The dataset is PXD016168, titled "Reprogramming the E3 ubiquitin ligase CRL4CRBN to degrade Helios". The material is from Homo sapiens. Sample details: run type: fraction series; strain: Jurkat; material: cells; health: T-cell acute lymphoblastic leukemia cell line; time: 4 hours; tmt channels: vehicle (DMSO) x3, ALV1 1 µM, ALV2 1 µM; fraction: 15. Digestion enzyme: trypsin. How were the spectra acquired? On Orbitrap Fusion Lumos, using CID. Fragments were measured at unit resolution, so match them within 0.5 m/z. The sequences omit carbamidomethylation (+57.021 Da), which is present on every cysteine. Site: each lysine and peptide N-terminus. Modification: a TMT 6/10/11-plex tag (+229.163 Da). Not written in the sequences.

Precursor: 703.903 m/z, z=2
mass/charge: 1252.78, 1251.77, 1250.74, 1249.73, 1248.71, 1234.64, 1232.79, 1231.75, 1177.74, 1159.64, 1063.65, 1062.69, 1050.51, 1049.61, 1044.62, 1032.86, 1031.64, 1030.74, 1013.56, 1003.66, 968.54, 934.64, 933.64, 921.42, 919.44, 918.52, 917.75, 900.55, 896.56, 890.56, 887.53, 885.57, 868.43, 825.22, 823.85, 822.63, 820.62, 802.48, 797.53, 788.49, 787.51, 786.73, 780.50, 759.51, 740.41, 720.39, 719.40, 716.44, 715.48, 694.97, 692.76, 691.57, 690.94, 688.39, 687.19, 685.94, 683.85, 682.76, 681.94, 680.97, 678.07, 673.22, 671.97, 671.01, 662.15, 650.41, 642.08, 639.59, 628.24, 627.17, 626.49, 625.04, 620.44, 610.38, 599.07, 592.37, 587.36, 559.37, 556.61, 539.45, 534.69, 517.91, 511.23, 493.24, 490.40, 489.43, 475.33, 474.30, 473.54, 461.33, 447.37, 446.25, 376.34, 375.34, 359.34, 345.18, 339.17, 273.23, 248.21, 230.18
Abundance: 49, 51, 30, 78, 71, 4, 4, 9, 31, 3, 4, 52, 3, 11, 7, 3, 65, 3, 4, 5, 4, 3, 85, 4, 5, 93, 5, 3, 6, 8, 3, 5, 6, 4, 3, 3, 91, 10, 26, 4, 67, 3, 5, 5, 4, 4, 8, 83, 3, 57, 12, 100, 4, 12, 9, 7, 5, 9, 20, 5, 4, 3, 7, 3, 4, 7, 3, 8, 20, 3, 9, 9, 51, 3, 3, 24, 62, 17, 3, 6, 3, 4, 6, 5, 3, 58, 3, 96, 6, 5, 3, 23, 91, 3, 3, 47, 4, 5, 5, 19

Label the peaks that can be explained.
ion	m/z
y1	376.34
y2	489.43
y3	620.44
y4	691.57
y5	820.62
y6	933.64
y7	1062.69
b1	345.18
b2	474.30
b3	587.36
b4	716.44
b5	787.51
b6	918.52
b7	1031.64
y1-NH3	359.34
y5-H2O	802.48
y7-H2O	1044.62
b6-H2O	900.55
b7-H2O	1013.56
a2	446.25
a3	559.37
a5	759.51
a6	890.56
prec-H2O++	694.97
b2 M+1	475.33
y2 M+1	490.40
y4 M+1	692.76
b5 M+1	788.49
b6 M+1	919.44
y6 M+1	934.64
y7 M+1	1063.65

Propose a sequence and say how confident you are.
DEIEAMIK
Probability: 99%

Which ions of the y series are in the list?
y1, y2, y3, y4, y5, y6 and y7.

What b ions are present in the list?
b1, b2, b3, b4, b5, b6 and b7.